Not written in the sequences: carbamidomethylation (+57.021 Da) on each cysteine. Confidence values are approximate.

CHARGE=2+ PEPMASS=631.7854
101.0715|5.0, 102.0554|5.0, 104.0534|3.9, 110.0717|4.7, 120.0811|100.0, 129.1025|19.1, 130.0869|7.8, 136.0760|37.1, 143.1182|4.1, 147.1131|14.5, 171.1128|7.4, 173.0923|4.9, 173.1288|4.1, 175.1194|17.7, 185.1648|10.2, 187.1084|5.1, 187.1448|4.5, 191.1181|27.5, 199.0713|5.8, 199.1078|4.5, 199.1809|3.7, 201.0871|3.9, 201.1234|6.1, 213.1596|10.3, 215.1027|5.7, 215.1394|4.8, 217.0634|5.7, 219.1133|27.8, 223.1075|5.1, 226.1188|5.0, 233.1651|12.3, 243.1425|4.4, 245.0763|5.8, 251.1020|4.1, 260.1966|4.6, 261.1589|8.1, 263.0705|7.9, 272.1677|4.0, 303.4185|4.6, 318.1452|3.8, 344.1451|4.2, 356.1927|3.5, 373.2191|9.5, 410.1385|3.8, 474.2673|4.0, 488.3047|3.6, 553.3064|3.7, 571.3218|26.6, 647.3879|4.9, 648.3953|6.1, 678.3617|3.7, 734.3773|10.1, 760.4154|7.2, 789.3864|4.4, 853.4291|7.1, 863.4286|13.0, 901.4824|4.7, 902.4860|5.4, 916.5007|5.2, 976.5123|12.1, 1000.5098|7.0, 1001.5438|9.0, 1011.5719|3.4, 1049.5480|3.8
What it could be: {"M(ox)DFSDYDLLK": 0.99}
Modified residues: oxidation on M1
Precursor error: +2.1 ppm
Matched intensity: 37%
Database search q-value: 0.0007
Protein: Meprin A subunit beta (Mep1b, Q61847)
Protein positions: 240-249
Measured neutral mass: 1261.556 Da
Identified fragments: imm. M (104.05), imm. F (120.08), y1-H2O (129.10), y1-NH3 (130.09), imm. Y (136.08), y1 (147.11), b2-CH4SO (199.07), y2 (260.20), b2 (263.07), b3 (410.14), y4 (488.30), y7 (853.43), y8 (1000.51)

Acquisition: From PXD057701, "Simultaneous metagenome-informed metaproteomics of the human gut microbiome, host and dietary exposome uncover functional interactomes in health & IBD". Species in the dataset: Homo sapiens and Mus musculus. The protein sample was treated with trypsin for digestion. The peptide ions were fragmented by HCD.